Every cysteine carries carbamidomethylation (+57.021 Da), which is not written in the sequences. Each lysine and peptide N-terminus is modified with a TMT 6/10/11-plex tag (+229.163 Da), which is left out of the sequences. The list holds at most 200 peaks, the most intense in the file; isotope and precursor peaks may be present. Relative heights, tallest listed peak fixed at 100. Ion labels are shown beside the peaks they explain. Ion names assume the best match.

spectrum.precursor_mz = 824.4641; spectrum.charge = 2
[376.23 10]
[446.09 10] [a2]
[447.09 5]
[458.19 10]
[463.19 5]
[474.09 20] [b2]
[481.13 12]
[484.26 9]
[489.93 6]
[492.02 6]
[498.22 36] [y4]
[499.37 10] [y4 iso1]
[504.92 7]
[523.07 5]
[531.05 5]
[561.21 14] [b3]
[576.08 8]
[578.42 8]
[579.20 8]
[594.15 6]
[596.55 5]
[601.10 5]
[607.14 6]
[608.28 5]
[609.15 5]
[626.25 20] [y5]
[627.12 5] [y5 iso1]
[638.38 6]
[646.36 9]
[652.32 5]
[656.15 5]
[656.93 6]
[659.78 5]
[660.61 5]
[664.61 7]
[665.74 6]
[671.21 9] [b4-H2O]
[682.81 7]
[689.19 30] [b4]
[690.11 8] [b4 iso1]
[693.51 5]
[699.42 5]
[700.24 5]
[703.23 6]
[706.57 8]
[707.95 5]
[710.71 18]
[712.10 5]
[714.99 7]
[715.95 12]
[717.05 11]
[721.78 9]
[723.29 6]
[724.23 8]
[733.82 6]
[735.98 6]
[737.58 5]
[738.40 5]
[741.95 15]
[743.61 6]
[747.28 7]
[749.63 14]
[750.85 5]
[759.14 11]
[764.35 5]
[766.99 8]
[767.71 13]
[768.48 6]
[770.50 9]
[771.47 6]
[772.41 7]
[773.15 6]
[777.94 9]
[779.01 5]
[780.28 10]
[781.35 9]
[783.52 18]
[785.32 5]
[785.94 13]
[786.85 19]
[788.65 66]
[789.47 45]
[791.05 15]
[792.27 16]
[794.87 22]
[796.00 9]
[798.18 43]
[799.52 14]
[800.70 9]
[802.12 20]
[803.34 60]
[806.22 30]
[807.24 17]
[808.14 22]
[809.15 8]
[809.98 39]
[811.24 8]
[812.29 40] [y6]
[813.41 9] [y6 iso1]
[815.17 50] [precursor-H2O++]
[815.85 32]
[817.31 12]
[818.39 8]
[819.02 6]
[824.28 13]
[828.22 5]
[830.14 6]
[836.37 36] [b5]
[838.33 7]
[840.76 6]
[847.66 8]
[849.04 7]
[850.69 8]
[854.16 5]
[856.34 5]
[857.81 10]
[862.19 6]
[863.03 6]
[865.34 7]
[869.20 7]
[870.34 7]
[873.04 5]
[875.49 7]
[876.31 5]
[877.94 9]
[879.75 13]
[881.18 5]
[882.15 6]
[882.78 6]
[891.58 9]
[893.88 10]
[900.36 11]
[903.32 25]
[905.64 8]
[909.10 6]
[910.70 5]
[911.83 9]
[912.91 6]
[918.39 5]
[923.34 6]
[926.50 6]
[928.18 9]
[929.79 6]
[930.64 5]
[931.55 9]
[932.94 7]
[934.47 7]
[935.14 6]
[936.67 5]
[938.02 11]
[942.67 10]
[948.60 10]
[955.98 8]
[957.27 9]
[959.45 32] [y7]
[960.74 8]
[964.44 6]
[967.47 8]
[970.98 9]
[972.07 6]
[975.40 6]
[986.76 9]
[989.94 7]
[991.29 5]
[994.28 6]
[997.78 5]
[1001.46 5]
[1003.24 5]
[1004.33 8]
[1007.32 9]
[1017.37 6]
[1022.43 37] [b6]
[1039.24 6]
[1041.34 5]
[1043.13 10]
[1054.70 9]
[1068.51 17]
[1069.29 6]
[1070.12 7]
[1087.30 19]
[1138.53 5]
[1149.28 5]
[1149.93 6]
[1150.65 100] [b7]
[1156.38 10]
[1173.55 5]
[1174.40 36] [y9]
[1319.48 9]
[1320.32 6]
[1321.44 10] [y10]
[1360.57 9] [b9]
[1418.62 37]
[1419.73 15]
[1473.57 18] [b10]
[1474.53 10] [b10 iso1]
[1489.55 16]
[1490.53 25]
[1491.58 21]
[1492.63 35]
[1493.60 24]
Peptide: PFSQFWQPLLR, 99%
Modifications: only the fixed ones
Molecular formula: C78[13C]4H119N18[15N]O17
Calculated monoisotopic mass: 1646.9136 Da
Share of listed intensity explained: 23%
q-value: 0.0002
Protein: Ribosomal biogenesis protein LAS1L (Las1l, A2BE28)
Protein positions: 361-371
Organism: Mus musculus
Observed mass: 1646.914 Da
Order not fixed by the main ion series: P8-L9

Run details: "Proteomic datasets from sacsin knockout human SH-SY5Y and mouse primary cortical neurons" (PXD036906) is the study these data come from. The sample was taken from Mus musculus. The proteins were cleaved with trypsin. Fragmentation = CID. Fragment tolerance: 0.5 m/z.